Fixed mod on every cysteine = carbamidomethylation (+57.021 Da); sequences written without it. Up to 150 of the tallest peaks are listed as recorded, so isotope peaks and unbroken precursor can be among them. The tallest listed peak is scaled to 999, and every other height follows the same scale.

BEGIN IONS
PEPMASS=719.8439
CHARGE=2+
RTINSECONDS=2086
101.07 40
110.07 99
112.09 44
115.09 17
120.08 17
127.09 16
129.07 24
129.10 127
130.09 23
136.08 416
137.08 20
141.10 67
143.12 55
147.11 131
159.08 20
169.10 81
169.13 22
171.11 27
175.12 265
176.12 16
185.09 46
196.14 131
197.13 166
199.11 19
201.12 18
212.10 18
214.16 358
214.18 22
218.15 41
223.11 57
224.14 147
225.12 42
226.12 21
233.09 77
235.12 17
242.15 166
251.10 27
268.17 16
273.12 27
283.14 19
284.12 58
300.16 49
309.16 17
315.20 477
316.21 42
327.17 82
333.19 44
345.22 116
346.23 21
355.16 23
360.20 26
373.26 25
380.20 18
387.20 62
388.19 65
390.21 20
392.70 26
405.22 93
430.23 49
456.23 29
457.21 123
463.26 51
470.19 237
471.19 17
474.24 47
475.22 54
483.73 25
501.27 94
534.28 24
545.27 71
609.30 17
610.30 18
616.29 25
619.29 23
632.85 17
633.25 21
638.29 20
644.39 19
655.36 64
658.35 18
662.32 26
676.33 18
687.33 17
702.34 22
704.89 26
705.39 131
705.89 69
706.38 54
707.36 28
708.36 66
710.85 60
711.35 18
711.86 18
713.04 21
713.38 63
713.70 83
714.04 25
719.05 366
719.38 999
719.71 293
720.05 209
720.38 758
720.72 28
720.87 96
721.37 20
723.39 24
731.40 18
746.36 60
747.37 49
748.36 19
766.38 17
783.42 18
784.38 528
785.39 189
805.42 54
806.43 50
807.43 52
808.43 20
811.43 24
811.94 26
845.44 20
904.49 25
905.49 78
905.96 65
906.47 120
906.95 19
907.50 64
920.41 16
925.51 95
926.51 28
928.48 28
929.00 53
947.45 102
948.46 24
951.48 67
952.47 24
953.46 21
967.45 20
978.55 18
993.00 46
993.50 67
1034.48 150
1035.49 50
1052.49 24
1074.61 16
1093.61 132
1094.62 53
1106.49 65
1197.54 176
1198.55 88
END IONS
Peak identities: 147.11 y1, 218.15 y2, 315.20 y3, 430.23 y4, 501.27 y5, 616.29 y6, 687.33 y7, 784.38 y8, 392.70 y8(2+), 947.45 y9, 1034.48 y10, 1197.54 y11, 242.15 b2, 405.22 b3, 129.10 y1-H2O, 130.09 y1-NH3, 201.12 y2-NH3, 766.38 y8-H2O, 224.14 b2-H2O, 225.12 b2-NH3, 387.20 b3-H2O, 388.19 b3-NH3, 475.22 b4-NH3, 920.41 b8-H2O, 1106.49 b10-H2O, 101.07 a1, 214.16 a2, 710.85 parent-H2O(2+), 141.10 int. PA-CO, 169.10 int. PA, 223.11 int. YS-CO, 233.09 int. YS-H2O, 251.10 int. YS, 284.12 int. PAD, 355.16 int. PADA, 470.19 int. PADAD, 136.08 Imm-Y, 137.08 Imm-Y+i, 316.21 y3+i, 471.19 int. PADAD+i, 711.35 parent-H2O(2+)+i, 711.86 parent-H2O(2+)+2i, 785.39 y8+i, 1035.49 y10+i, 1198.55 y11+i
Proposed sequence: QLYSYPADADPAK
Estimated confidence: firm, 99%
Formula: C65H95N15O22 | Backbone bonds with an ion: 11 of 12 | Source protein: ABC-type transport system, membrane component (FRAAL4583, Q0RH10) | Organism: Frankia alni | Residues the ladder does not order: Q1-L2

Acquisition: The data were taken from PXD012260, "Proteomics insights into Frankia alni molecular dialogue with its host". Species sampled: Frankia alni ACN14a. The sample: strain: ACN14a. The peptides come from proteins digested with trypsin. Mass spectrometer used: Q Exactive.